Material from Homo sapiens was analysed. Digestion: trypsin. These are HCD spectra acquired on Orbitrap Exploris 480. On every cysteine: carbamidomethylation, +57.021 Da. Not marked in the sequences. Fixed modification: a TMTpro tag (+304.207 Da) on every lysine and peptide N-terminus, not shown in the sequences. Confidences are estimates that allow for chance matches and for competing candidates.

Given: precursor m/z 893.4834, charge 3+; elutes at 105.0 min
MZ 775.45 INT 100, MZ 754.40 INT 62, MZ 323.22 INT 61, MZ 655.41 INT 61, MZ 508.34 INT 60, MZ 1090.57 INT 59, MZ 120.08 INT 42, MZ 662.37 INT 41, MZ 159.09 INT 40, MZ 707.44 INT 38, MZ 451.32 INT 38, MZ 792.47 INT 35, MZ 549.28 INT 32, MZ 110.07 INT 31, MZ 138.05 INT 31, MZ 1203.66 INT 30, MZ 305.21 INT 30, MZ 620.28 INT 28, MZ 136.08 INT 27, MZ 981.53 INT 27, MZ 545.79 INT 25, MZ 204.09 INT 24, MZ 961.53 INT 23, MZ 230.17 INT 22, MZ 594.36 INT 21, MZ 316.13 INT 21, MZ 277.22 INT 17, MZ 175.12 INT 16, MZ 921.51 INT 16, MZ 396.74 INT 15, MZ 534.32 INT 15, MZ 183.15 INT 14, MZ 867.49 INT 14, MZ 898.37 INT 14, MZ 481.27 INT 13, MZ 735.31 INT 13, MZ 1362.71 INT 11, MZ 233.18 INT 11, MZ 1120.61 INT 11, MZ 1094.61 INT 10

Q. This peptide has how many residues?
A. 17 residues.

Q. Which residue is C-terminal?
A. That is lysine (K).

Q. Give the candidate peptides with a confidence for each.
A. EDLIWELLNQAQEHFGK 99%

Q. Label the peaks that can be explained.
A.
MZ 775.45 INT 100 [b4], MZ 754.40 INT 62 [?], MZ 323.22 INT 61 [?], MZ 655.41 INT 61 [y3], MZ 508.34 INT 60 [y2], MZ 1090.57 INT 59 [b6], MZ 120.08 INT 42 [imm(F)], MZ 662.37 INT 41 [b3], MZ 159.09 INT 40 [imm(W)], MZ 707.44 INT 38 [?], MZ 451.32 INT 38 [y1], MZ 792.47 INT 35 [y4], MZ 549.28 INT 32 [b2], MZ 110.07 INT 31 [imm(H)], MZ 138.05 INT 31 [?], MZ 1203.66 INT 30 [b7], MZ 305.21 INT 30 [whole tag], MZ 620.28 INT 28 [?], MZ 136.08 INT 27 [?], MZ 981.53 INT 27 [?], MZ 545.79 INT 25 [?], MZ 204.09 INT 24 [?], MZ 961.53 INT 23 [b5], MZ 230.17 INT 22 [?], MZ 594.36 INT 21 [?], MZ 316.13 INT 21 [WE internal], MZ 277.22 INT 17 [?], MZ 175.12 INT 16 [?], MZ 921.51 INT 16 [y5], MZ 396.74 INT 15 [y4²⁺], MZ 534.32 INT 15 [?], MZ 183.15 INT 14 [?], MZ 867.49 INT 14 [?], MZ 898.37 INT 14 [?], MZ 481.27 INT 13 [?], MZ 735.31 INT 13 [?], MZ 1362.71 INT 11 [y9], MZ 233.18 INT 11 [?], MZ 1120.61 INT 11 [y7], MZ 1094.61 INT 10 [?]

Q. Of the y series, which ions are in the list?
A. y1, y2, y3, y4, y5, y7 and y9.

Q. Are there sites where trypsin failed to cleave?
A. No.